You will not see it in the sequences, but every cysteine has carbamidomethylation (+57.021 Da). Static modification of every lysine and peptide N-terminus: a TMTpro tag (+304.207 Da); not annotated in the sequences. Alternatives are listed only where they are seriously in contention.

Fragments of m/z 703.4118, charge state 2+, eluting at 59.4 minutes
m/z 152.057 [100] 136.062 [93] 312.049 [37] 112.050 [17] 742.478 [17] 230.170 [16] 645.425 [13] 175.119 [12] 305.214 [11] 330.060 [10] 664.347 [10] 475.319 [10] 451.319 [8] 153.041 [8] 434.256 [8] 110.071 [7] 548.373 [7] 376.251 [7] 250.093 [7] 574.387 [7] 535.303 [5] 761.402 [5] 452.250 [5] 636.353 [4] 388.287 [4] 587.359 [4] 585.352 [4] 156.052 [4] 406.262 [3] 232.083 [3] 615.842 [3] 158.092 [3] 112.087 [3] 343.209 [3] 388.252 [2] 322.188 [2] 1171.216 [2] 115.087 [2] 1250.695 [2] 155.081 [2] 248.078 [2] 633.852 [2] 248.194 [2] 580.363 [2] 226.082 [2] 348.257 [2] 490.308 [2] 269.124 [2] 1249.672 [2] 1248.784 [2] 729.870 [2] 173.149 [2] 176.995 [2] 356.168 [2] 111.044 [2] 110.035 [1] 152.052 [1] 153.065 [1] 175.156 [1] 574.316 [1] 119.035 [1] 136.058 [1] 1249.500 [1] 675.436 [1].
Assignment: ETEPPPK, 99%
Mods: only the fixed ones
Molecular formula: C51[13C]14H106N10[15N]4O19
Calculated monoisotopic mass: 1404.8110 Da
Matched intensity: 18%
Bonds covered: 6 of 6
Order not fixed by the main ion series: none
Labelled peaks: 305.214 cleaved tag; 406.262 a1; 434.256 b1; 451.319 y1; 535.303 b2; 548.373 y2; 636.353 a3; 645.425 y3; 664.347 b3; 742.478 y4; 761.402 b4

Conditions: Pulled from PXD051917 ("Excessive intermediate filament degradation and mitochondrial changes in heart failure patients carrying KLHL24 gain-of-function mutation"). This one is from Homo sapiens. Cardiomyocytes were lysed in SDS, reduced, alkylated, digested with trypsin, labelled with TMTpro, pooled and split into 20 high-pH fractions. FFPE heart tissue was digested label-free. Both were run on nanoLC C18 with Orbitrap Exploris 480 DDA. Enzyme: trypsin. The peptide ions were fragmented by HCD; the mass spectrometer was Orbitrap Exploris 480.